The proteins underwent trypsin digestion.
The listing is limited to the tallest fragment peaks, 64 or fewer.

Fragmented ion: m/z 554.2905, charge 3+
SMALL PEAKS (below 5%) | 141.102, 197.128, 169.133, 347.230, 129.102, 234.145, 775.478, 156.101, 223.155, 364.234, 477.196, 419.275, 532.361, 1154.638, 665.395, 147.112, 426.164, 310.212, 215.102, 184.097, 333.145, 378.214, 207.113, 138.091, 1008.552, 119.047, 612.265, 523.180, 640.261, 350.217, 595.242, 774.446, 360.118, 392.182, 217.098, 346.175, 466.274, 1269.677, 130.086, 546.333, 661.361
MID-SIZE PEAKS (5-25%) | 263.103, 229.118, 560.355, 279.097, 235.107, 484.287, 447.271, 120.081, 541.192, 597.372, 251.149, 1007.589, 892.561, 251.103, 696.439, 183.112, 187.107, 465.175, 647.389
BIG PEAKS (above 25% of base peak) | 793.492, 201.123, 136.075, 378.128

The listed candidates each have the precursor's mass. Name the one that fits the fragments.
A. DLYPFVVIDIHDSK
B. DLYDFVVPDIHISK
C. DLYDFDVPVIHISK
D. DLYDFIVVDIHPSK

The answer is C. Number of matched b and y ions: 5 for A, 10 for B, 12 for C and 7 for D.

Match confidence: secure, 99%
Peak labels: y7 793.492, a2 201.123, imm Y 136.075, internal DFD 378.128, internal DF 263.103, b2 229.118, internal PVIHI 560.355, internal YD 279.097, internal DF-CO 235.107, y4 484.287, internal PVIH 447.271, imm F 120.081, internal YDFD 541.192, y5 597.372, internal IH 251.149, y9 1007.589, y8 892.561, internal YD-CO 251.103, y6 696.439, internal DV-CO 187.107, internal PVIHIS 647.389, internal VP 197.128, internal VP-CO 169.133, y3 347.230, y1-H2O 129.102, y2 234.145, y7-H2O 775.478, internal IH-CO 223.155, internal IHI 364.234, internal DFDV 477.196, y1 147.112, internal YDF 426.164, internal PVI 310.212, internal DV 215.102, internal VIH 350.217, b3 392.182, y4-H2O 466.274, y11 1269.677, y1-NH3 130.086